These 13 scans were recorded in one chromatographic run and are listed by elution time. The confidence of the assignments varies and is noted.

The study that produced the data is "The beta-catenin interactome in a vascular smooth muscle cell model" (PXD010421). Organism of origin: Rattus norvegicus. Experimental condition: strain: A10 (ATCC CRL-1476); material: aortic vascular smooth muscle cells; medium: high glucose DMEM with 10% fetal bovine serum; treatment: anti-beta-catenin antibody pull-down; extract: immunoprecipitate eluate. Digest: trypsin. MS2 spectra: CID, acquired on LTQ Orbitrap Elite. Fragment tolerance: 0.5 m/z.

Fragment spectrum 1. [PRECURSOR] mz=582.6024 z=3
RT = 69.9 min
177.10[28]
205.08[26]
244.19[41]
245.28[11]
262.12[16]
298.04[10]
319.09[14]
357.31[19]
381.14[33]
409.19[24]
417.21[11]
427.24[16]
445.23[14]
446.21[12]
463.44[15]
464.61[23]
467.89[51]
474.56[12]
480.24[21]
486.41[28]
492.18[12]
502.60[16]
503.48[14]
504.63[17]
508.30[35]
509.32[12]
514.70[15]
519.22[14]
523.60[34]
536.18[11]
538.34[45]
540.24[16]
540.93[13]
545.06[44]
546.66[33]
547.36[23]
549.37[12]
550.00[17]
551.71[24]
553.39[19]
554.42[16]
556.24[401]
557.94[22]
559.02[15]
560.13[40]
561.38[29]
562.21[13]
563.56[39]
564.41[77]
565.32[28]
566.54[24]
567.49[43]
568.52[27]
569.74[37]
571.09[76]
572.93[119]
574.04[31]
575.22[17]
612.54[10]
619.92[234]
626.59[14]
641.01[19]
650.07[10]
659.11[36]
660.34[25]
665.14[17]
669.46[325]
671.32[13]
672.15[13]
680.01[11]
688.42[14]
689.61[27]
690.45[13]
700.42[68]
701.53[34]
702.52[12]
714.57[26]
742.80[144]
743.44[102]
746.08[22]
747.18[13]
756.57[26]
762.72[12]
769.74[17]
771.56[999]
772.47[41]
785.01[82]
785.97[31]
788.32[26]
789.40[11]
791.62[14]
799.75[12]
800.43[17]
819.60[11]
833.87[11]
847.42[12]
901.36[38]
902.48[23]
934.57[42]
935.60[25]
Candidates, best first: {"GFGFVYFQSH[+57.0215]DAADK": "tentative, 60%", "GFGFVYFQSHDAAD[+57.0215]K": "speculative, 10%"}
Localization is not certain.
What each peak is, taking the likeliest candidate: y(9)++ = 538.34, y(10)++ +Y = 619.92, y(11)++ +V = 669.46, y(13)++ +GF = 771.56, b(2) +GF = 205.08, b(4) +GF = 409.19, b(5) +V = 508.30, a(2) = 177.10, y(12)++ or b(13)++ = 742.80, b(5) isotope = 509.32

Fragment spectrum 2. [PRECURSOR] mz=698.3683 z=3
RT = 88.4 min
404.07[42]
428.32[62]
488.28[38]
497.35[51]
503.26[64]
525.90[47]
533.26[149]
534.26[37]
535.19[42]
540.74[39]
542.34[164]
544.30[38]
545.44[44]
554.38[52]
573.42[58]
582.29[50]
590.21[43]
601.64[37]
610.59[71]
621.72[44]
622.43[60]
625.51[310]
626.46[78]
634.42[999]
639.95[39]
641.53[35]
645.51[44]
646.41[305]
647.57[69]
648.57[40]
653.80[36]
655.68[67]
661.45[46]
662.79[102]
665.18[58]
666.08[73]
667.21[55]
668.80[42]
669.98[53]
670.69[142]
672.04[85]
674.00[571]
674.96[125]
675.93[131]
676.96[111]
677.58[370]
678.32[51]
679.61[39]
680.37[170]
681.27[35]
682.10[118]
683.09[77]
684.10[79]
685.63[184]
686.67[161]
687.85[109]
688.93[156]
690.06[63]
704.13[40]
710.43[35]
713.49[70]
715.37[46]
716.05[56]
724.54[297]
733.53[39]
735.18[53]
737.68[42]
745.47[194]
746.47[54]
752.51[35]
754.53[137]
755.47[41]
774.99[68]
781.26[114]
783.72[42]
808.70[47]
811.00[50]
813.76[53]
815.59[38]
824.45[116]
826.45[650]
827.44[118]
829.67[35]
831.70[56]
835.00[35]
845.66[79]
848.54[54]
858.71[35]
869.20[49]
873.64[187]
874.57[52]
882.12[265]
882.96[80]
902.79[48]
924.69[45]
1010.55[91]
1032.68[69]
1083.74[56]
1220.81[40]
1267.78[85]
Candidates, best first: {"[+57.0215]-KLDPDSIPSPIQVIENDR": "speculative, 35%", "KLDPD[+57.0215]SIPSPIQVIENDR": "speculative, 25%", "KLD[+57.0215]PDSIPSPIQVIENDR": "speculative, 15%"}
Localization is not certain.
What each peak is, taking the likeliest candidate: y(4) = 533.26, y(5) +I = 646.41, y(6) +V = 745.47, y(7) +Q = 873.64, y(9) +PI = 1083.74, y(9)++ = 542.34, y(11) +PS = 1267.78, y(11)++ = 634.42, b(6) = 713.49, b(7) +I = 826.45, b(9) +PS = 1010.55, b(10)++ +P = 554.38, b(11) +I = 1220.81, b(13)++ +QV = 724.54, b(14)++ +I = 781.26, y(11)-H2O++ = 625.51, y(12)-H2O++ = 682.10, y(4) isotope = 534.26, y(5) isotope = 647.57, y(6) isotope = 746.47, b(7) isotope = 827.44, y(7) isotope = 874.57

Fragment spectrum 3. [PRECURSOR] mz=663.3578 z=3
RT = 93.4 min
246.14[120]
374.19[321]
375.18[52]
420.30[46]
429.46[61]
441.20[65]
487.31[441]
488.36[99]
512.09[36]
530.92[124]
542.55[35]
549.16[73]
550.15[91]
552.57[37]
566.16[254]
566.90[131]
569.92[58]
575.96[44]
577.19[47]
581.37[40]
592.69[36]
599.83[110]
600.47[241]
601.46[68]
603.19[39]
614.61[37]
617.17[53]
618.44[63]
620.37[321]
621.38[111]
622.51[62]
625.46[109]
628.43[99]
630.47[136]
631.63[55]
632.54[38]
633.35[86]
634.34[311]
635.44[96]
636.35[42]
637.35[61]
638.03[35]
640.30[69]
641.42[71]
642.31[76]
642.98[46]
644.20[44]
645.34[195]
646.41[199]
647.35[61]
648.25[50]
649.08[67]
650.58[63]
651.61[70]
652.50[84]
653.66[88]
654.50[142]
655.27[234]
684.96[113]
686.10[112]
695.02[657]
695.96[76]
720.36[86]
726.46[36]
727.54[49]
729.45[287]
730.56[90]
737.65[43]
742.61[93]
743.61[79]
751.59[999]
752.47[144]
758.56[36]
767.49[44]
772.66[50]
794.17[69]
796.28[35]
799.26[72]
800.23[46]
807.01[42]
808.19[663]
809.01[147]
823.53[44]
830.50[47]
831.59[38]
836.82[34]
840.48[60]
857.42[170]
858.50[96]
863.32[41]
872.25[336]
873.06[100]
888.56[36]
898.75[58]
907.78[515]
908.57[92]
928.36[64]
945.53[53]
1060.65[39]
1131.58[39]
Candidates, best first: {"[+57.0215]-HLLQAPLDDAQEILQAR": "tentative, 50%", "H[+57.0215]LLQAPLDDAQEILQAR": "speculative, 10%"}
Localization is not certain.
What each peak is, taking the likeliest candidate: y(2) +AR = 246.14, y(3) +Q = 374.19, y(4) +L = 487.31, y(5) +I = 600.47, y(6) +E = 729.45, y(7) +Q = 857.42, y(12)++ = 684.96, y(13)++ +A = 720.36, b(5) = 620.37, b(7) +PL = 830.50, b(8) +D = 945.53, b(9) +D = 1060.65, b(9)++ = 530.92, b(10) +A = 1131.58, b(10)++ = 566.16, b(11)++ +Q = 630.47, b(12)++ +E = 695.02, b(13)++ +I = 751.59, b(14)++ +L = 808.19, b(15)++ +Q = 872.25, b(16)++ +A = 907.78, y(7)-NH3 = 840.48, b(13)-H2O++ = 742.61, y(3) isotope = 375.18, y(4) isotope = 488.36, y(5) isotope = 601.46, b(5) isotope = 621.38, y(6) isotope = 730.56, y(7) isotope = 858.50

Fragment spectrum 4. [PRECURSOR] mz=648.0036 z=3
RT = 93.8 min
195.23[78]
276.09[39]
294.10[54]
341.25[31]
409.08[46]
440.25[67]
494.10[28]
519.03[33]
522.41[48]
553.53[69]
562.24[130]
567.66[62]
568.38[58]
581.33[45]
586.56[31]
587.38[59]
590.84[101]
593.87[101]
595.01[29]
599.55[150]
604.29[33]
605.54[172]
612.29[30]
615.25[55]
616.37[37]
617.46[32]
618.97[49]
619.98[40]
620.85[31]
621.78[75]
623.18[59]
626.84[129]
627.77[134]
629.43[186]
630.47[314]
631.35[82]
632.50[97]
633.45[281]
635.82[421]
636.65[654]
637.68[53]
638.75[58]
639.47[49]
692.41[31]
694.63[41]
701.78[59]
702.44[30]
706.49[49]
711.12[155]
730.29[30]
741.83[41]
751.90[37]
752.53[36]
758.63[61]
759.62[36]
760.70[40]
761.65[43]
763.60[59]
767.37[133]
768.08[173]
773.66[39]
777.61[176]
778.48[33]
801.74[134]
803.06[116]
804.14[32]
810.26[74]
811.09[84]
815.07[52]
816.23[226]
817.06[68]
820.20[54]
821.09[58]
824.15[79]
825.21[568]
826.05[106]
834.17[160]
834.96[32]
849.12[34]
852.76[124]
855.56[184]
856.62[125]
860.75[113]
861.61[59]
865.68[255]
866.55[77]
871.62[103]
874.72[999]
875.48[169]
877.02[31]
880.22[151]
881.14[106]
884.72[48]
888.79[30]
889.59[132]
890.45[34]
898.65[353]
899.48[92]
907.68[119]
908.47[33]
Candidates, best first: unknown

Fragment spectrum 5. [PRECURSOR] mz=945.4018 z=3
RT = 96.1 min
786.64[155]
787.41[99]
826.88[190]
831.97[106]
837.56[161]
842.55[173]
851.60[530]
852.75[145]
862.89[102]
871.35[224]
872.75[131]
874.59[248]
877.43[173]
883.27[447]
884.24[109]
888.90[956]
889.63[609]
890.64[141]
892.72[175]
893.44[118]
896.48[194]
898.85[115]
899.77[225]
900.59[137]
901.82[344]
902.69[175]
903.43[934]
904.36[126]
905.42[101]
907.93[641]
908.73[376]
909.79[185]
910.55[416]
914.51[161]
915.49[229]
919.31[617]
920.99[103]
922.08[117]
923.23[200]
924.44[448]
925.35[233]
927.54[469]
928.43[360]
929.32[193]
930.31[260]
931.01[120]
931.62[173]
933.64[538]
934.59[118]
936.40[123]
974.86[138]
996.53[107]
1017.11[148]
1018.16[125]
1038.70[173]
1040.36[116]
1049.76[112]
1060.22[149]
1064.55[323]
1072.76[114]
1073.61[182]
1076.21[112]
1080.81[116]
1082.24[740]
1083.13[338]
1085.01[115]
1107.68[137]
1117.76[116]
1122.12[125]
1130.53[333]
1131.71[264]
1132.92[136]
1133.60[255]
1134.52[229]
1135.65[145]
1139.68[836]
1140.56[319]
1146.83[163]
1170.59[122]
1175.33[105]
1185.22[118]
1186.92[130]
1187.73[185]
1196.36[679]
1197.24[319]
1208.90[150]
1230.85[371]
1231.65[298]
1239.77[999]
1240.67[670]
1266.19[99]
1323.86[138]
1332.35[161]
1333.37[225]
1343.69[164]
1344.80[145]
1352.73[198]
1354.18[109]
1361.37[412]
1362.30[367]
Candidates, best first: {"IGWSLDSC[+57.0215]STQLGEEPFSYGYGGTGK plus a calcium ion in place of two protons (+37.947 Da), site not determined": "tentative, 40%"}
What each peak is: y(9) = 889.63, y(11) +PF = 1133.60, y(19)++ = 1038.70, y(20)++ +S = 1082.24, y(21)++ +D = 1139.68, y(22)++ +L = 1196.36, y(23)++ +S = 1239.77, y(25)++ +GW = 1361.37, b(8) = 919.31, b(15)++ = 851.60, b(18)++ +PFS = 1017.11, y(9) isotope = 890.64, y(11) isotope = 1134.52

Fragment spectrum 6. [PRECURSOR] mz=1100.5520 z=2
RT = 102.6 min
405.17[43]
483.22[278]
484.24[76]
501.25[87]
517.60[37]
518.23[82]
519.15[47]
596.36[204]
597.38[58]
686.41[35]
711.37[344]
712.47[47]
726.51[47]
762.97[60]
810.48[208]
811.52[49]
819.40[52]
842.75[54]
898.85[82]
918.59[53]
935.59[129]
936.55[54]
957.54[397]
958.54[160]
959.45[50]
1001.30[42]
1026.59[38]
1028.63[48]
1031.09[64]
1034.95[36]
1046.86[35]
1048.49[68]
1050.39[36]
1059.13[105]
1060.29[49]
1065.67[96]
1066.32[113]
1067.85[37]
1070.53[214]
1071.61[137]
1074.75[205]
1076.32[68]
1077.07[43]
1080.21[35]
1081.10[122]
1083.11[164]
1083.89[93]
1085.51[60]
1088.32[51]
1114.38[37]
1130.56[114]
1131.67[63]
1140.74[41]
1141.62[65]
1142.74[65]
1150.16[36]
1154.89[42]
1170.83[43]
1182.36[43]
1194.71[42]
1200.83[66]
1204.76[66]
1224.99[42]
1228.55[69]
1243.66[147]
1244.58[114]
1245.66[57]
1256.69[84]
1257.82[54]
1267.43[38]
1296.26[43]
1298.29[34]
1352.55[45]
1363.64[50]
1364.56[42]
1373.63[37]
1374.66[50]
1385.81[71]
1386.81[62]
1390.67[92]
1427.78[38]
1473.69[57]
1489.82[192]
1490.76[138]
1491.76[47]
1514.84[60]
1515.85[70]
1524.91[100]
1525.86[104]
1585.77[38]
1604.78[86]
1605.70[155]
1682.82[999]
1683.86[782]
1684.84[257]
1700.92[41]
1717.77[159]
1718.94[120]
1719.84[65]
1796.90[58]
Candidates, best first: {"[+57.0215]-SPYLPAEEDALFVDLPGGPR": "good, 85%"}
What each peak is: y(5) = 483.22, y(6) +L = 596.36, y(7) +D = 711.37, y(8) +V = 810.48, y(9) +F = 957.54, y(10) +L = 1070.53, y(11) +A = 1141.62, y(12) +D = 1256.69, y(13) +E = 1385.81, y(14) +E = 1514.84, y(15) +A = 1585.77, y(16) +P = 1682.82, y(17)++ +L = 898.85, y(19)++ +PY = 1028.63, b(3) +[+57.0215]-SPY = 405.17, b(4) +L = 518.23, b(6) +PA = 686.41, b(10) = 1130.56, b(11) +L = 1243.66, b(12) +F = 1390.67, b(13) +V = 1489.82, b(14) +D = 1604.78, b(15) +L = 1717.77, b(4)-NH3 = 501.25, b(16)-H2O = 1796.90, y(5) isotope = 484.24, y(7) isotope = 712.47, y(8) isotope = 811.52, y(9) isotope = 958.54, y(10) isotope = 1071.61, b(10) isotope = 1131.67, b(11) isotope = 1244.58, y(12) isotope = 1257.82, y(13) isotope = 1386.81, b(13) isotope = 1490.76, y(14) isotope = 1515.85, y(16) isotope = 1683.86, b(15) isotope = 1718.94

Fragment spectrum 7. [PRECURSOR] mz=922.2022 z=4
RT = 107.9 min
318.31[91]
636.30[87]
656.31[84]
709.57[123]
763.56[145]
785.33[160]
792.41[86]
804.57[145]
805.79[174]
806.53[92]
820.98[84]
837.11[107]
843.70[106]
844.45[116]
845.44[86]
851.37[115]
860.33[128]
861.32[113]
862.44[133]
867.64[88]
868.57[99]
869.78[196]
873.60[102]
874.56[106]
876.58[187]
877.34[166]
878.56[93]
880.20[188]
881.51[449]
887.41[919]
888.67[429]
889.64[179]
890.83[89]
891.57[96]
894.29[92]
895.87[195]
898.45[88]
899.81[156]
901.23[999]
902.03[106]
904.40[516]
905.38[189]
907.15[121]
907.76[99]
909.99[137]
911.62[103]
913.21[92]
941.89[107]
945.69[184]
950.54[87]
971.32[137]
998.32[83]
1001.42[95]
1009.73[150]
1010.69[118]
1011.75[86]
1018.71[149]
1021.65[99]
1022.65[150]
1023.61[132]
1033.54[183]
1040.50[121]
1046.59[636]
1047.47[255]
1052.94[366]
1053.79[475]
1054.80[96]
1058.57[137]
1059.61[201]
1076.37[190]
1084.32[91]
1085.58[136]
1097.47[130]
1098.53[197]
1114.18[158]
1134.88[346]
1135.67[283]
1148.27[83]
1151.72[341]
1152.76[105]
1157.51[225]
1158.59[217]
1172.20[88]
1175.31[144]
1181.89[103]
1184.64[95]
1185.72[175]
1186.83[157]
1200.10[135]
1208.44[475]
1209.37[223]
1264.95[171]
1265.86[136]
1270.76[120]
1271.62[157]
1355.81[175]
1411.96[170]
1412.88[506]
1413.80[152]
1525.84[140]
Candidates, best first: {"YPSSNPESPVVIFYSEIGHEEFSN[+0.9840]IHHQLISK": "speculative, 30%", "YPSSNPESPVVIFYSEIGHEEFSNIHHQ[+0.9840]LISK": "speculative, 30%"}
Localization is not certain.
What each peak is, taking the likeliest candidate: y(16)++ = 945.69, y(18)++ +SE = 1053.79, y(19)++ +Y = 1134.88, y(20)++ +F = 1208.44, y(27)+++ = 1046.59, b(10) = 1058.57, b(11) +V = 1157.51, b(12) +I = 1270.76, b(19)++ = 1052.94, b(21)++ +EE = 1181.89, b(30)+++ = 1151.72, b(10)-H2O = 1040.50, y(7) or b(8) = 862.44, y(24)++ or b(25)++ = 1412.88

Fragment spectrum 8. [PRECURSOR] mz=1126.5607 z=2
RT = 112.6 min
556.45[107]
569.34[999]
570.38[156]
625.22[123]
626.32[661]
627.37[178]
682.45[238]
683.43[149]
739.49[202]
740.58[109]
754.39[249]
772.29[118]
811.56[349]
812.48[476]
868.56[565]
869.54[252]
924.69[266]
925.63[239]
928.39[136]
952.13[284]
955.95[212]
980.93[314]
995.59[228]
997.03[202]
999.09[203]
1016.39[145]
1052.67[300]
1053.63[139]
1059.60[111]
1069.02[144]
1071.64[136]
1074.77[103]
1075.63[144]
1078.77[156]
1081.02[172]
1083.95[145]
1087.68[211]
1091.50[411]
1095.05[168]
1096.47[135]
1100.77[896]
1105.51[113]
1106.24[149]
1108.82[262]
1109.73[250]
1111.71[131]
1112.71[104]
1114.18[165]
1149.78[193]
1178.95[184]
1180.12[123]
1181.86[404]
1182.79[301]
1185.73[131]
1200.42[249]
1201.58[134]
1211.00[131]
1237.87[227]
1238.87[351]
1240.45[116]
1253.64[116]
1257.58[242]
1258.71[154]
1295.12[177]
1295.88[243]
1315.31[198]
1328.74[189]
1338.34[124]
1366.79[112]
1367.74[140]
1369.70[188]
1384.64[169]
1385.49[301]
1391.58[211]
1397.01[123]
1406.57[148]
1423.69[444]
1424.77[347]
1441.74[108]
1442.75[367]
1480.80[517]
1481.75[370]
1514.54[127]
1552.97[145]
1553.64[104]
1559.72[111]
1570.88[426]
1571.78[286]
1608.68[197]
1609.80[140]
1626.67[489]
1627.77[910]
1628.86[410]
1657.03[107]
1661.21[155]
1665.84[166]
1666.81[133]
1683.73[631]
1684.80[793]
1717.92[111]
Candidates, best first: {"EYFGQFGEIEAIE[+57.0215]LPIDPK": "tentative, 50%", "EYFGQFGEIE[+57.0215]AIELPIDPK": "speculative, 25%"}
Localization is not certain.
What each peak is, taking the likeliest candidate: y(5) = 569.34, y(6) +L = 682.45, y(7) +E[+57.0215] = 868.56, y(9) +AI = 1052.67, y(10) +E = 1181.86, y(12) +EI = 1423.69, y(13) +G = 1480.80, y(14) +F = 1627.77, y(17)++ +FGQ = 980.93, b(5) = 625.22, b(6) +F = 772.29, b(9) +GEI = 1071.64, b(10) +E = 1200.42, b(12) +AI = 1384.64, b(13) +E[+57.0215] = 1570.88, b(14) +L = 1683.73, b(6)-H2O = 754.39, b(7)-NH3 = 812.48, b(11)-H2O = 1253.64, b(13)-NH3 = 1553.64, b(14)-H2O = 1665.84, y(5) isotope = 570.38, y(7) isotope = 869.54, y(9) isotope = 1053.63, y(10) isotope = 1182.79, b(10) isotope = 1201.58, y(12) isotope = 1424.77, y(13) isotope = 1481.75, b(13) isotope = 1571.78, y(14) isotope = 1628.86, b(14) isotope = 1684.80

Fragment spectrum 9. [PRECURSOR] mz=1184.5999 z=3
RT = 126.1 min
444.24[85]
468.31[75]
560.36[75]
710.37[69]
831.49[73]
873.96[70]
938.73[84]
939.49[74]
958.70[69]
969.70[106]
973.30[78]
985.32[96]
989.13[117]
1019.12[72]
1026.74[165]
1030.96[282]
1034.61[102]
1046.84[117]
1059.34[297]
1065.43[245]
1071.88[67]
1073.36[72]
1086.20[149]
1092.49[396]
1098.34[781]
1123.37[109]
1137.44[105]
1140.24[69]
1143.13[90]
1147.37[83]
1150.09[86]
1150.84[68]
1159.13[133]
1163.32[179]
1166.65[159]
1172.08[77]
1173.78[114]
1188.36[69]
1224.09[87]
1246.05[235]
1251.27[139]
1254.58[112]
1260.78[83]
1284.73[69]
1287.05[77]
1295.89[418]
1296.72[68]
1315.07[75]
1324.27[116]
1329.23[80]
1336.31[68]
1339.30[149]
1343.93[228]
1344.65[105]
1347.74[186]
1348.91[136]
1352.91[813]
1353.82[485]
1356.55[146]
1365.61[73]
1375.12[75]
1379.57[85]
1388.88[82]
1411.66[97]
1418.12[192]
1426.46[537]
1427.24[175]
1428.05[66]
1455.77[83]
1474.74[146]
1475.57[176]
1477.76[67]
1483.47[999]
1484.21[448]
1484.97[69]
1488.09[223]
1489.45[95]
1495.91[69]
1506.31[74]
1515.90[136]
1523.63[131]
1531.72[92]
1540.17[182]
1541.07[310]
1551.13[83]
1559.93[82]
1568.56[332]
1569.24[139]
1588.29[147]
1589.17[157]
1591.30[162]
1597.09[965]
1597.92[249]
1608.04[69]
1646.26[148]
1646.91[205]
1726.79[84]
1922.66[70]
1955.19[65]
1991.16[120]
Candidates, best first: {"LFVGGLNFNTD[+57.0215]EQALEDHFSSFGPISEVVVVK": "tentative, 60%", "LFVGGLNFNTDE[+57.0215]QALEDHFSSFGPISEVVVVK": "speculative, 5%"}
Localization is not certain.
What each peak is, taking the likeliest candidate: y(4) = 444.24, y(9) = 969.70, y(10) +G = 1026.74, y(11) +F = 1173.78, y(12) +S = 1260.78, y(13) +S = 1347.74, y(16)++ +DHF = 873.96, y(17)++ +E = 938.73, y(19)++ +AL = 1030.96, y(21)++ +EQ = 1159.13, y(23)++ +TD[+57.0215] = 1295.89, y(24)++ +N = 1352.91, y(25)++ +F = 1426.46, y(26)++ +N = 1483.47, y(27)++ +L = 1540.17, y(28)++ +G = 1568.56, y(29)++ +G = 1597.09, y(30)++ +V = 1646.26, y(30)+++ = 1098.34, y(14)-NH3 = 1477.76, y(21)-H2O++ = 1150.09, b(8)-NH3 = 831.49, b(22)-H2O++ = 1254.58, y(13) isotope = 1348.91

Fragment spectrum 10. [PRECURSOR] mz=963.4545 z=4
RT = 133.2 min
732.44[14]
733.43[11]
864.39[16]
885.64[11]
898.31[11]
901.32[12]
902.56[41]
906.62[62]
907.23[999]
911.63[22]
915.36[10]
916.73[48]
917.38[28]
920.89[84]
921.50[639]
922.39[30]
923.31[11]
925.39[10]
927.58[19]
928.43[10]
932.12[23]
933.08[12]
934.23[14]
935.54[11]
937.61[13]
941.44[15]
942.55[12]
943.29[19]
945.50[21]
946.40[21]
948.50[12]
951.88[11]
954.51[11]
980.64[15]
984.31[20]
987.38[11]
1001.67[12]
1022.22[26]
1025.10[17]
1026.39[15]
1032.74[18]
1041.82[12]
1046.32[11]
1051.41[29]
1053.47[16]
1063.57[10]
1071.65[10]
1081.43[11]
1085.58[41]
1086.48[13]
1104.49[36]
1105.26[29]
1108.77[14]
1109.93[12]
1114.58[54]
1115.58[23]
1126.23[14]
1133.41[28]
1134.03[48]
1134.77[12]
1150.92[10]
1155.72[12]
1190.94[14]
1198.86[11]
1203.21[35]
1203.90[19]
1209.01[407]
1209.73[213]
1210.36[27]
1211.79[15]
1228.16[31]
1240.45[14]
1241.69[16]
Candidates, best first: unknown

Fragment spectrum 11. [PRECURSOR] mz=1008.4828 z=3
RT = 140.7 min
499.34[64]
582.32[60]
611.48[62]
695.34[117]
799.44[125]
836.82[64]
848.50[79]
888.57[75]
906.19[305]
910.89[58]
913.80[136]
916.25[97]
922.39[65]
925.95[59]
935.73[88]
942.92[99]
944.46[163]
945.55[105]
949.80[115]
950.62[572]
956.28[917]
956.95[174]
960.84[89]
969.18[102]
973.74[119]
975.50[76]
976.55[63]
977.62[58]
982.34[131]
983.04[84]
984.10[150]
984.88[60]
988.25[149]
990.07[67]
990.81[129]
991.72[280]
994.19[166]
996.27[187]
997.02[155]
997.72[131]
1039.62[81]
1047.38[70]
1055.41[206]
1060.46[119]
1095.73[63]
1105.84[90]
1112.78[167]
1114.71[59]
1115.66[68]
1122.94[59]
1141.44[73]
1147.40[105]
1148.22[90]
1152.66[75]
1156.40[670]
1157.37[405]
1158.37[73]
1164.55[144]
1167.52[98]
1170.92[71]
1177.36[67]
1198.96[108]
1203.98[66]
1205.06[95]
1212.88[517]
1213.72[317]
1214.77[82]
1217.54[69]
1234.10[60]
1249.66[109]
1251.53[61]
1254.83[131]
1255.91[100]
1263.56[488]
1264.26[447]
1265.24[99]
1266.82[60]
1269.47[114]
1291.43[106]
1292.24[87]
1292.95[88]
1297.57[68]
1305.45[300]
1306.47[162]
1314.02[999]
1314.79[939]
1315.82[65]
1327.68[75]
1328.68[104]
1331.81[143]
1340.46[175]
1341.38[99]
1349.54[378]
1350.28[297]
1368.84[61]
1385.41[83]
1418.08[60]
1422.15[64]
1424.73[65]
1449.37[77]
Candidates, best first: {"TGPAATTLSDTAAAESLVDSSEVTVIGFFK plus a calcium ion in place of two protons (+37.947 Da), site not determined": "tentative, 40%"}
What each peak is: y(5) = 611.48, y(9) = 1039.62, y(12) +DSS = 1328.68, y(18)++ = 969.18, y(20)++ +TA = 1055.41, y(21)++ +D = 1112.78, y(22)++ +S = 1156.40, y(23)++ +L = 1212.88, y(25)++ +TT = 1314.02, y(26)++ +A = 1349.54, b(6) = 499.34, b(18)++ = 848.50, b(19)++ +D = 906.19, b(20)++ +S = 949.80, b(7)-H2O = 582.32, b(8)-H2O = 695.34, b(21)-H2O++ = 984.10, b(26)++ or y(24)++ = 1263.56

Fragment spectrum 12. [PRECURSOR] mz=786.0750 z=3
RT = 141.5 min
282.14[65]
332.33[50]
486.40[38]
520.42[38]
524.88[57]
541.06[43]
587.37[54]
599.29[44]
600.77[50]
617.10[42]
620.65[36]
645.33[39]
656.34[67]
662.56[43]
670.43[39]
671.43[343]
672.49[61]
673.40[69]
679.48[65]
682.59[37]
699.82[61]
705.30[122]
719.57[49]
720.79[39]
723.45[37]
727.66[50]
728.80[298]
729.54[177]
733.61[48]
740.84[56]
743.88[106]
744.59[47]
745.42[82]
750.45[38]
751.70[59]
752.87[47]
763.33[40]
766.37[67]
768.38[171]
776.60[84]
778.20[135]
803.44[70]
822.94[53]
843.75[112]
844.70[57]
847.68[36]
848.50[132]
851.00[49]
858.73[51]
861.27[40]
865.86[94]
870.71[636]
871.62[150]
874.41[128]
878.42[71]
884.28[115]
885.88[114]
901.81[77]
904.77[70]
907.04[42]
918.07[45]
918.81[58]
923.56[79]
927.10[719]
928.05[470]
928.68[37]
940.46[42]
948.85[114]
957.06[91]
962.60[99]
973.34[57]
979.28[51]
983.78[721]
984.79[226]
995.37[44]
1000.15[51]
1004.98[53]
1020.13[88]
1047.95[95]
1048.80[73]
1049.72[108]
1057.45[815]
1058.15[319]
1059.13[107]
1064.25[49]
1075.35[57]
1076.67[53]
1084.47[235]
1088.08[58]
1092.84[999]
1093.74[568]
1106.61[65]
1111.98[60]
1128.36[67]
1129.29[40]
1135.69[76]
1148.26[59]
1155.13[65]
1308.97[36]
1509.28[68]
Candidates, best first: {"TAAFLLPILSQIYTDGPGEALK and a calcium ion in place of two protons (+37.947 Da), position not fixed by the fragments": "tentative, 40%"}
What each peak is: y(7) = 671.43, y(16)++ = 870.71, y(17)++ +L = 927.10, y(18)++ +L = 983.78, y(19)++ +F = 1057.45, y(20)++ +A = 1092.84, b(15)++ = 843.75, b(18)++ +GPG = 948.85, y(19)-H2O++ = 1047.95, y(7) isotope = 672.49

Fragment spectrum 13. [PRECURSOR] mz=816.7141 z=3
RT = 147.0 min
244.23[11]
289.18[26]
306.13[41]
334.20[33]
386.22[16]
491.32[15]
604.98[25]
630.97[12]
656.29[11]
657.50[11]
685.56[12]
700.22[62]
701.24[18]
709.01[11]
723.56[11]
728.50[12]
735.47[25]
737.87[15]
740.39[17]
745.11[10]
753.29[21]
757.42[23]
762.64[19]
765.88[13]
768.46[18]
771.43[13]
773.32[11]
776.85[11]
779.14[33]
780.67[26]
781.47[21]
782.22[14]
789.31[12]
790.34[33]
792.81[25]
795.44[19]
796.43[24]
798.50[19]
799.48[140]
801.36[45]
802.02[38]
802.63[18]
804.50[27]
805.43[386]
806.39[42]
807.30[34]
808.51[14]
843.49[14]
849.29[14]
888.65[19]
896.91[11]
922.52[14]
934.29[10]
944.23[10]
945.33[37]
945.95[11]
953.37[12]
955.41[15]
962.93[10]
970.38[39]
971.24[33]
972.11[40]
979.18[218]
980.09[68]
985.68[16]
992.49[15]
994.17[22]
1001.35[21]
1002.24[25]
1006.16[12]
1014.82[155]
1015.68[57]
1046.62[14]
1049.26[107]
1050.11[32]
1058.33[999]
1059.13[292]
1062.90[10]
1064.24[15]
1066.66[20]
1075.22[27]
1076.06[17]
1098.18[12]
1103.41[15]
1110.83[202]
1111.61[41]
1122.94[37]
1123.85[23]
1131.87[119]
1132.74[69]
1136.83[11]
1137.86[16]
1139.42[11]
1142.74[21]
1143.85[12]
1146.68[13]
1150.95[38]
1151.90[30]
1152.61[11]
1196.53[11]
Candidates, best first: not identified